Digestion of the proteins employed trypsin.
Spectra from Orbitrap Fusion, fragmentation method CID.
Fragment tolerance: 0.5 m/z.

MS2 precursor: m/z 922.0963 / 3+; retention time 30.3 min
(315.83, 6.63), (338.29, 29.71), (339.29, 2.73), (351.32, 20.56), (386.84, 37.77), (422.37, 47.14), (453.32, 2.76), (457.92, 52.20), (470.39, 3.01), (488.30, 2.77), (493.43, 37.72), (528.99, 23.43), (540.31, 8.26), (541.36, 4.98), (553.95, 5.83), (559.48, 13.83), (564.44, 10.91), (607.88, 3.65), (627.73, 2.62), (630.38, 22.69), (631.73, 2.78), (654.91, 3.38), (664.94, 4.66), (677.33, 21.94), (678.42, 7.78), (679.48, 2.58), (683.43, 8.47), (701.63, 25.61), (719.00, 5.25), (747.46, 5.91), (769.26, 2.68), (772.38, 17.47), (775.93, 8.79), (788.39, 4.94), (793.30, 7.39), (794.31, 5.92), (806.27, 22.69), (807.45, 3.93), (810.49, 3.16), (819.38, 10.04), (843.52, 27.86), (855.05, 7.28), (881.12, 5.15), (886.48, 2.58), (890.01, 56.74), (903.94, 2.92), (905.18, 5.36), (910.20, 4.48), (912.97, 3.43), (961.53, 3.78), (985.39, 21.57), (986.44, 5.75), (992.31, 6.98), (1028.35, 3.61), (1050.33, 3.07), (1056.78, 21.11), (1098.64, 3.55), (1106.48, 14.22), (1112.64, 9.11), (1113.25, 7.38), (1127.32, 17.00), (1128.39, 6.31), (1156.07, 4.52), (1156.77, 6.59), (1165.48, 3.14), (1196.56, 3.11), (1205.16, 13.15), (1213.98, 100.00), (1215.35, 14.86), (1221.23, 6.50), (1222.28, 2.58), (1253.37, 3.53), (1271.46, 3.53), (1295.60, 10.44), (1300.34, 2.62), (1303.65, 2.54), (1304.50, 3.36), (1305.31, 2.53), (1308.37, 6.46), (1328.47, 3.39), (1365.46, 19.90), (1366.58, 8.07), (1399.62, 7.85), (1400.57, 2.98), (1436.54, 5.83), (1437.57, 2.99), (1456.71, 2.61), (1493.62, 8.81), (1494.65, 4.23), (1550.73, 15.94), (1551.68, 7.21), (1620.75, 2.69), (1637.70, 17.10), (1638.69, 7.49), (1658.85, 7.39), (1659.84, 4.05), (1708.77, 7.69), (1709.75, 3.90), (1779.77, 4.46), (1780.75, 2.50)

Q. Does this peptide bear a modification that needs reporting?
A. Yes, namely a TMT 6/10/11-plex tag on the N-terminus.

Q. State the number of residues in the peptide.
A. 29 residues.

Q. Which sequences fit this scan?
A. [TMT6plex]-GGGSAAAAAAAAASGGAGSDNSVEHSDYR
Posterior probability: 0.99

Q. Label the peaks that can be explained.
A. 338.29 y2; 351.32 b7^2; 386.84 b8^2; 422.37 b9^2; 457.92 b10^2; 488.30 b4; 493.43 b11^2; 528.99 b12^2; 540.31 y4; 559.48 b5; 564.44 b13^2 or y17-H2O^3; 607.88 b14^2; 630.38 b6; 677.33 y5; 678.42 y5 isotope; 683.43 b7-H2O or y12^2; 701.63 b7; 747.46 y14^2; 772.38 b8 or b19^2; 775.93 y15^2; 788.39 y6-H2O; 806.27 y6; 807.45 y6 isotope; 819.38 y16^2; 843.52 b9; 855.05 y17^2; 890.01 y18^2; 961.53 y20^2; 985.39 b11; 986.44 b11 isotope; 1056.78 b12; 1106.48 y9; 1113.25 b25^2; 1156.77 b26^2; 1205.16 b27-H2O^2; 1213.98 b27^2; 1295.60 b28^2; 1365.46 y12; 1366.58 y12 isotope; 1399.62 b17; 1400.57 b17 isotope; 1436.54 y13; 1437.57 y13 isotope; 1456.71 b18; 1493.62 y14; 1494.65 y14 isotope; 1550.73 y15; 1551.68 y15 isotope; 1637.70 y16; 1638.69 y16 isotope; 1658.85 b20; 1659.84 b20 isotope; 1708.77 y17; 1709.75 y17 isotope; 1779.77 y18; 1780.75 y18 isotope

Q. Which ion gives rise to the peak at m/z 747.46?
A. m/z 747.46, ion y14^2, the last 14 residues (GAGSDNSVEHSDYR), charge 2+.

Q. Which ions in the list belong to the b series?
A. b4, b5, b6, b7, b8, b9, b10, b11, b12, b14, b17, b18, b20, b25, b26, b27 and b28.

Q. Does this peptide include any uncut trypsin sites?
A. None.

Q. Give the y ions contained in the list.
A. y2, y4, y5, y6, y9, y12, y13, y14, y15, y16, y17, y18 and y20.